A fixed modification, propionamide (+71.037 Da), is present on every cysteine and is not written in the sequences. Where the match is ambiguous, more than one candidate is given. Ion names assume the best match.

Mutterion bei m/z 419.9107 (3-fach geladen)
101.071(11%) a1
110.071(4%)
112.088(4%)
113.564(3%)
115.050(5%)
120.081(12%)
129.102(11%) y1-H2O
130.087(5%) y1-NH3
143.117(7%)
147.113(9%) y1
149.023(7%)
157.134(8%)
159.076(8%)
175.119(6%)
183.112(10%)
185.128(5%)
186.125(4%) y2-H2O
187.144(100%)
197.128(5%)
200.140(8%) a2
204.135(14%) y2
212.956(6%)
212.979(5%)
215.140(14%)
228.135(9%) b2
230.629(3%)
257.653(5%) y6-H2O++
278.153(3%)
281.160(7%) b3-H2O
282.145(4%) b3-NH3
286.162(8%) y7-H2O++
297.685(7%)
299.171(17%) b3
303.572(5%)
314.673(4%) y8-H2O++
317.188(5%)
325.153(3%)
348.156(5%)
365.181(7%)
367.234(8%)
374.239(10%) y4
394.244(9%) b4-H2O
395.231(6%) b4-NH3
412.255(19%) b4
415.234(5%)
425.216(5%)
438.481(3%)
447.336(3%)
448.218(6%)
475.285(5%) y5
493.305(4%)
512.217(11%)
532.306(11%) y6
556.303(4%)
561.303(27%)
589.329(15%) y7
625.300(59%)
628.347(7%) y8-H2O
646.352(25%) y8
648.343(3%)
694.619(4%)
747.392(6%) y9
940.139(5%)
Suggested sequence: QVAIVTGGGTGIGK
Probability: 0.99
Other contenders: n/a
Mods: none
Precursor error: +1.1 ppm
Intensity explained: 37%
Bond coverage: 11 of 13
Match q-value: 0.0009
Order not fixed by the main ion series: Q1-V2, G11-I12

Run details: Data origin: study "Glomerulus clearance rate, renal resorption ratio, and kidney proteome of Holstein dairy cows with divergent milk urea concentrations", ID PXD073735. The sample was taken from Bos taurus. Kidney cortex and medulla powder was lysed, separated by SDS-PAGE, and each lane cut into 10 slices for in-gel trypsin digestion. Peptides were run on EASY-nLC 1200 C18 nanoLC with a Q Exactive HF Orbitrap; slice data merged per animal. Sample conditions: strain: German Holstein; material: kidney cortex and medulla; medium: total mixed ration, 15% crude protein. Proteins were subjected to digestion with trypsin. MS used: Q Exactive HF.